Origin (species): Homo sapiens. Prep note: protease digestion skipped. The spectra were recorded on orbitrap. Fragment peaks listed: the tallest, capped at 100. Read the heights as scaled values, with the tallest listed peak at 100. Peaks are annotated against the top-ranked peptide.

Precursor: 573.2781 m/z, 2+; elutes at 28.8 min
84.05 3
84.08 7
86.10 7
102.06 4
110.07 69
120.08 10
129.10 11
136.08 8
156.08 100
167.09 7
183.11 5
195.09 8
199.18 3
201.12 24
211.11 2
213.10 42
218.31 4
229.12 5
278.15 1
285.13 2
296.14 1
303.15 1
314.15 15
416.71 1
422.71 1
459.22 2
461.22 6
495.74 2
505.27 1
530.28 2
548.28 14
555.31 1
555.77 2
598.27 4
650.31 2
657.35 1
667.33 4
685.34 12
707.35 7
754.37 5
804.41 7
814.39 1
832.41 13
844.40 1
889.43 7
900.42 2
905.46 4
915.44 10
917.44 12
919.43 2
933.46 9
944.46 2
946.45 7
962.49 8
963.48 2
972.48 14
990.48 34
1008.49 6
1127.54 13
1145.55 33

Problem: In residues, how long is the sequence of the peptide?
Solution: Residue count: 9.

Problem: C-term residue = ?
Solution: Histidine, H.

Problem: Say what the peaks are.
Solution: 84.05 [imm. E-H2O], 102.06 [a1+], 110.07 [imm. H], 120.08 [imm. F], 136.08 [imm. Y], 156.08 [y1+], 195.09 [y2-H2O+], 201.12 [a2+], 211.11 [b2-H2O+], 213.10 [y2+], 229.12 [b2+], 285.13 [internal-HF], 296.14 [y3-H2O+], 314.15 [y3+], 416.71 [b6++], 459.22 [y7++], 461.22 [y4+], 495.74 [b8++], 530.28 [b4-H2O+], 548.28 [b4+], 598.27 [y5+], 657.35 [a5+], 667.33 [b5-H2O+], 685.34 [b5+], 754.37 [y6+], 814.39 [b6-H2O+], 832.41 [b6+], 905.46 [a7+], 915.44 [b7-H2O+], 917.44 [y7+], 933.46 [b7+], 972.48 [b8-H2O+], 990.48 [b8+], 1145.55 [precursor+]

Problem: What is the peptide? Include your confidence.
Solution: EVYRHFTGH
Confidence in the match: 0.99
Other possibilities: -

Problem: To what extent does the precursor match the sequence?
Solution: The mass error is +0.2 ppm, as the calculated m/z is 573.2780.

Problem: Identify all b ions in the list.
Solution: b2, b4, b5, b6, b7 and b8.

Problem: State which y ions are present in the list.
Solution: y1, y2, y3, y4, y5, y6 and y7.

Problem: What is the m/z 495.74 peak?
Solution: m/z 495.74 is due to b8++, that is, the first 8 residues (EVYRHFTG), charge 2+.